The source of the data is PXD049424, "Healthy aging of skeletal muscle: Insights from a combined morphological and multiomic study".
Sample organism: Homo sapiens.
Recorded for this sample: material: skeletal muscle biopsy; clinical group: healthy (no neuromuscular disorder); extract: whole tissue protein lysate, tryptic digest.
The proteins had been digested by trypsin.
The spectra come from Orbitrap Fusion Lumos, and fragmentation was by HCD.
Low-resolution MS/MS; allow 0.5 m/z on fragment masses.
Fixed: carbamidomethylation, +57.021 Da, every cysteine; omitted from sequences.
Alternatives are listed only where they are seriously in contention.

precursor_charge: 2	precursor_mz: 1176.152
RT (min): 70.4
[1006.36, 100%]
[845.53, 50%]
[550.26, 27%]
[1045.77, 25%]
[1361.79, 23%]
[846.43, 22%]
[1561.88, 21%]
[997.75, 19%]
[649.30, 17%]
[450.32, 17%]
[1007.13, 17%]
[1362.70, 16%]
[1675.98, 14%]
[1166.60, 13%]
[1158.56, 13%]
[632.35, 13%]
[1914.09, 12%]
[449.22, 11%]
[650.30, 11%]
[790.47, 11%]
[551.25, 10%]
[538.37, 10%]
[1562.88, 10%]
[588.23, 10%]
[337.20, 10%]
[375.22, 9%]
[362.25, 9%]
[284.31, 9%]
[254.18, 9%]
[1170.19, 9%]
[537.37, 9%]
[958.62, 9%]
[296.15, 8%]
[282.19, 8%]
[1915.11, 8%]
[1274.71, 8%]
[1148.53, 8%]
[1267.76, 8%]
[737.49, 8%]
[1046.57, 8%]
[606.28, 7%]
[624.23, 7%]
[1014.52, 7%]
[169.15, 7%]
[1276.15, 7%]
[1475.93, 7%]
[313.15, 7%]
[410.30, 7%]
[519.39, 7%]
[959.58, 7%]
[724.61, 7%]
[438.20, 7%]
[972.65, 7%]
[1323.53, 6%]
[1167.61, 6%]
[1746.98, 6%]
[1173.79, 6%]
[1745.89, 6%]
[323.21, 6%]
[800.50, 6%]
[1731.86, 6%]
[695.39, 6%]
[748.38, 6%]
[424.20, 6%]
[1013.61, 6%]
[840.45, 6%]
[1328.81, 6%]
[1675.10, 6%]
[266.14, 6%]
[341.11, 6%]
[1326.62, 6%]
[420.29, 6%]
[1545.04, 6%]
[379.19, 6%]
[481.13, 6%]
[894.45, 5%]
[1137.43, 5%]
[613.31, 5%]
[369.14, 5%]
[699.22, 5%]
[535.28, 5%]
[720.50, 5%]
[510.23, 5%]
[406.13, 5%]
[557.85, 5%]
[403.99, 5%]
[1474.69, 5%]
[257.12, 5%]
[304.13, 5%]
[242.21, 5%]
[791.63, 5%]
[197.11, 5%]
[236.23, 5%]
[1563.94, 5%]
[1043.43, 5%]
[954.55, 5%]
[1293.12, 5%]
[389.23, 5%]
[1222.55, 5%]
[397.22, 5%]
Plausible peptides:
#1 GPVSPPAALSLSTQSLPVVTSSQK - 0.90
Modified residues: none; Monoisotopic mass: 2350.2744 Da; Explained intensity: 53%; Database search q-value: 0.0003; Protein: Nascent polypeptide-associated complex subunit alpha, muscle-specific form (NACA, E9PAV3)
Assignments: 1006.36 y20++, 845.53 y8+, 550.26 y5+, 1045.77 y10+, 1361.79 y13+, 846.43 y8+ isotope, 1561.88 y15+, 649.30 y6+, 1362.70 y13+ isotope, 632.35 y6-NH3+, 1914.09 y19+, 449.22 y4+, 790.47 b9+, 551.25 y5+ isotope, 1562.88 y15+ isotope, 588.23 b7-H2O+, 362.25 y3+, 254.18 b3+, 958.62 y9+, 1915.11 y19+ isotope, 1274.71 y12+, 1046.57 y10+ isotope, 606.28 b7+, 313.15 a4+, 410.30 a5+, 959.58 y9+ isotope, 438.20 b5+, 972.65 b11-H2O+, 1173.79 y11+, 323.21 b4-H2O+, 748.38 y7+, 341.11 b4+, 420.29 b5-H2O+, 535.28 b6+, 257.12 y2-H2O+, 791.63 b9+ isotope, 236.23 b3-H2O+